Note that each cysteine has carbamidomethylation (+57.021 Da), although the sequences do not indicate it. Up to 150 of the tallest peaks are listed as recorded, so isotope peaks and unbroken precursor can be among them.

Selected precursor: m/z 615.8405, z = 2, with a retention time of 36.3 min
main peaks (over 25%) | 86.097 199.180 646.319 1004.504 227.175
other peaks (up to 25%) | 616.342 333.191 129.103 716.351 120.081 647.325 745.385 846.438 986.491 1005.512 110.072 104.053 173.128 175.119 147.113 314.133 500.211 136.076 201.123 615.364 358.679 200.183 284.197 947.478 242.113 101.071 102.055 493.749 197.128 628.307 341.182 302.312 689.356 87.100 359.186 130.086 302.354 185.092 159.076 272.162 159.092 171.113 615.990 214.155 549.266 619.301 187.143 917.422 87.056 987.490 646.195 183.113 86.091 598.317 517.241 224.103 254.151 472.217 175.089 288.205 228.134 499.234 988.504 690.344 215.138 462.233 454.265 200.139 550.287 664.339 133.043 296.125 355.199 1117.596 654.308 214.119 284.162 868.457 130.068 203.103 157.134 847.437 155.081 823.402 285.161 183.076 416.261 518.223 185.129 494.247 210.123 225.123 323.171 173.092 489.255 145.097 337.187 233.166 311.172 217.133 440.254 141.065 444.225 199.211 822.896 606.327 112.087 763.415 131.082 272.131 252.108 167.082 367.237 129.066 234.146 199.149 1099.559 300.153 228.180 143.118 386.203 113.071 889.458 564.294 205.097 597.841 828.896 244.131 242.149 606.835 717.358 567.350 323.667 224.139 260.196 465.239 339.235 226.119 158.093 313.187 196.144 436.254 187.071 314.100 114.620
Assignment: LLGTTVPSEWK [near certain, 99%]
PTMs: none
Monoisotopic mass: 1229.6656 Da
Precursor mass error: +0.7 ppm
Matched intensity: 67%
Bond coverage: 10 of 10
Protein: Alpha-7.2 giardin (QR46_4330, A0A132NNN3)
Organism: Giardia duodenalis
Measured neutral mass: 1229.666 Da
Order taken from the database: none
Peak labels: y1 at 147.113, y2 at 333.191, y3 at 462.233, y4 at 549.266, y5 at 646.319, y5++ at 323.667, y6 at 745.385, y7 at 846.438, y8 at 947.478, y9 at 1004.504, y10 at 1117.596, b2 at 227.175, b3 at 284.197, y1-H2O at 129.103, y1-NH3 at 130.086, y3-H2O at 444.225, y5-H2O at 628.307, y8-H2O++ at 465.239, y9-H2O at 986.491, y9-H2O++ at 493.749, y10-H2O++ at 550.287, b4-H2O at 367.237, b6-H2O at 567.350, a2 at 199.180, int. GT-CO at 131.082, int. GT-H2O at 141.065, int. LG-CO at 143.118, int. GT at 159.076, int. PS-H2O at 167.082, int. LG at 171.113, int. TV-CO at 173.128, int. TV-H2O at 183.113, int. PS at 185.092, int. VP at 197.128, int. TV at 201.123, int. TT at 203.103, int. LGT-H2O at 254.151, int. LGT at 272.162, int. VPS at 284.162, int. PSE-H2O at 296.125, int. PSE at 314.133, int. PSEW at 500.211, immonium L/I at 86.097, immonium E at 102.055, immonium W at 159.092, immonium L/I M+1 at 87.100, a2 M+1 at 200.183, b2 M+1 at 228.180, y9-H2O++ M+1 at 494.247, y5 M+1 at 647.325, y7 M+1 at 847.437, y9-H2O M+1 at 987.490, y9 M+1 at 1005.512

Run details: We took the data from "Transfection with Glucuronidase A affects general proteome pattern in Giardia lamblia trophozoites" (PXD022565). The sample was prepared from Giardia duodenalis assemblage B. The study tests how stable transfection with a plasmid expressing a foreign gene (E. coli glucuronidase A, GusA, with a puromycin resistance marker) changes the whole proteome of Giardia lamblia WBC6 trophozoites. Untransfected and GusA-transfected trophozoites were compared by label-free shotgun proteomics with three biological replicates each and three repeat injections. Sample conditions: strain: WBC6; material: trophozoites; genotype: wild type (untransfected); medium: modified TYI-S-33. The proteins had been digested by trypsin. Which instrument and fragmentation? Q Exactive HF and HCD.